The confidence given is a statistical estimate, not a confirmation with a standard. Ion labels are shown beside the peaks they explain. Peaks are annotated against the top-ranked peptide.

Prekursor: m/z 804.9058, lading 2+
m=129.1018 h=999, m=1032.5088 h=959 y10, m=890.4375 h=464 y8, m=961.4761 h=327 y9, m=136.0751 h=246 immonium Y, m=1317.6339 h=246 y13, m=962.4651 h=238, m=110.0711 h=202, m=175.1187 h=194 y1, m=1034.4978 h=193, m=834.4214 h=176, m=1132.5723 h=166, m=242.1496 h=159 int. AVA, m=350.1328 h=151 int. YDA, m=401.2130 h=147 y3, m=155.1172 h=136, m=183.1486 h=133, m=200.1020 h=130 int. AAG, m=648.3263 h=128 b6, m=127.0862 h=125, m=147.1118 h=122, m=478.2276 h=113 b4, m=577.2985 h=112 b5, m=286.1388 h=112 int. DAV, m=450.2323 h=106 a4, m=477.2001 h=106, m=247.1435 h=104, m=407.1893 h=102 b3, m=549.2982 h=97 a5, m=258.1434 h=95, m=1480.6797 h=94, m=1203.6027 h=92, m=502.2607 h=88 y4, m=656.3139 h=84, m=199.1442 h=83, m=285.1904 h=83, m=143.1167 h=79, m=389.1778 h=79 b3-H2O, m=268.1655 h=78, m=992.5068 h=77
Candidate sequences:
* KYDAVAAGMSITPER: 0.99
Modifications: none
Formula: C69H113N19O23S
Monoisotopic mass: 1607.7977 Da
Explained intensity: 53%
Backbone bonds with an ion: 9 of 14
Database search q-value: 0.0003
Precursor neutral mass: 1607.797 Da

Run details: Digestion protease: trypsin. The instrument in this experiment was Q Exactive. Where isotope peaks gave a fragment's charge, it was converted to its singly charged m/z.